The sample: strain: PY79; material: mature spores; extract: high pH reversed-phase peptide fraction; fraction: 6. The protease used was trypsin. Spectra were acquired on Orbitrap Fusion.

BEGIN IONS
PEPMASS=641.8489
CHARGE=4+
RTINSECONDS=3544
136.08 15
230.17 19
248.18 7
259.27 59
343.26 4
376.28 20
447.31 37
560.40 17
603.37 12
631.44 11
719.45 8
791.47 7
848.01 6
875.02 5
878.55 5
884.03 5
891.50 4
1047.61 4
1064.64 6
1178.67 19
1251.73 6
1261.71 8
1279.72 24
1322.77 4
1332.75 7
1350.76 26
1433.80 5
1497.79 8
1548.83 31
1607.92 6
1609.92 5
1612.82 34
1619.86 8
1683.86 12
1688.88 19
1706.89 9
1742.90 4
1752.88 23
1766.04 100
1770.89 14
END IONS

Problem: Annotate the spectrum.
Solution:
y1 +K(+229.16) 376.28
y2 +A 447.31
y3 +I 560.40
y4 +A 631.44
b3 +(+229.16)-YK(+229.16)Q 878.55
b4 +W 1064.64
b5 +N 1178.67
b6 +T 1279.72
b7 +A 1350.76
b8 +M(+15.99) 1497.79
b9 +D 1612.82
b10 +A 1683.86
b11 +S 1770.89
b4-NH3 1047.61
b6-H2O 1261.71
b7-H2O 1332.75
b8-CH4SO 1433.80
b9-CH4SO 1548.83
b10-CH4SO 1619.86
b11-CH4SO 1706.89
b11-H2O 1752.88
a6 1251.73
a7 1322.77
a11 1742.90
immonium Y 136.08
whole tag 230.17

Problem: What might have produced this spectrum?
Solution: {"(+229.16)-YK(+229.16)QWNTAM(+15.99)DASYAIAK(+229.16)": "99%"}

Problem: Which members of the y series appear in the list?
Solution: y1, y2, y3 and y4.

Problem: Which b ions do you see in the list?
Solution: b3, b4, b5, b6, b7, b8, b9, b10 and b11.

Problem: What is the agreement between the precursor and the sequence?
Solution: Since the calculated m/z is 641.8501, the error works out to -1.9 ppm.

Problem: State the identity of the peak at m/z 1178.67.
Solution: m/z 1178.67 is identified as b5, representing the first 5 residues (YKQWN), charge 1+.